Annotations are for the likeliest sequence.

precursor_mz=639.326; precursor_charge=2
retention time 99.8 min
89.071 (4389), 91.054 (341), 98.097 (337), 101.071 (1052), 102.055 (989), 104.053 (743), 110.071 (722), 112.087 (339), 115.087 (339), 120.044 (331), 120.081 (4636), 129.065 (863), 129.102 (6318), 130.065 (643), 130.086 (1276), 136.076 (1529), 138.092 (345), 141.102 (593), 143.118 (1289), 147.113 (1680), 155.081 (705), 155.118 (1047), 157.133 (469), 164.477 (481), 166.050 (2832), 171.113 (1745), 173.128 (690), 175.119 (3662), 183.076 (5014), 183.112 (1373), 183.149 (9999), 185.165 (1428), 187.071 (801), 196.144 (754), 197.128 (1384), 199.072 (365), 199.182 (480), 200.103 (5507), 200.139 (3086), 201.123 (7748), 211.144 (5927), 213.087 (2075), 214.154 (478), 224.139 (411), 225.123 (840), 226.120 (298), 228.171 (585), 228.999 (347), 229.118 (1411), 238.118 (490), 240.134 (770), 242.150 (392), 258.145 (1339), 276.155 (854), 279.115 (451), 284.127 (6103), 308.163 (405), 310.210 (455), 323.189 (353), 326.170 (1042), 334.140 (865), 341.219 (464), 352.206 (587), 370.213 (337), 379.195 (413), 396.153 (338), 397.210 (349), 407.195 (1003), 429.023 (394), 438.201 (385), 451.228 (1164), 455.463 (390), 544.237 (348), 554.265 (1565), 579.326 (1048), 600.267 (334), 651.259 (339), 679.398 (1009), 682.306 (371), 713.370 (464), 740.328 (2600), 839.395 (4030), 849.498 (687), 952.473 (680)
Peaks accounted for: 147.113 y1 +K, 276.155 y2 +E, 407.195 y3 +M, 554.265 y4 +F, 740.328 y6 +GE, 839.395 y7 +V, 952.473 y8 +L, 229.118 b2 +DL, 326.170 b3 +P, 129.102 y1-H2O, 130.086 y1-NH3, 258.145 y2-H2O, 308.163 b3-H2O, 201.123 a2, 310.210 internal-PLV, 334.140 internal-GEF, 102.055 imm(E), 104.053 imm(M), 120.081 imm(F)
Proposed peptide: DLPLVGEFMEK (firm, 99%)
Modified residues: none
Elemental formula: C58H92N12O18S
Monoisotopic mass: 1276.6373 Da
Bond coverage: 8 of 10
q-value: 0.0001
Protein match: Homoserine kinase (thrB, A0A0B6AH33)
Position in protein: 211-221
Residues whose order the peaks leave open: D1-L2, G6-E7

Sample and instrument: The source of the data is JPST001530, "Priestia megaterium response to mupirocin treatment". The biological source of the sample is Priestia megaterium NBRC 15308 = ATCC 14581. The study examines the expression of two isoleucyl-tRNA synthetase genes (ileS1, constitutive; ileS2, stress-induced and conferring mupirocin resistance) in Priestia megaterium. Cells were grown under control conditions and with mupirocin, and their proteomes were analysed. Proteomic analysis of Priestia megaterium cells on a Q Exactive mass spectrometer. Conditions of this sample: strain: NBRC 15308 (ATCC 14581). The proteins were cleaved with trypsin. Data acquired on Q Exactive.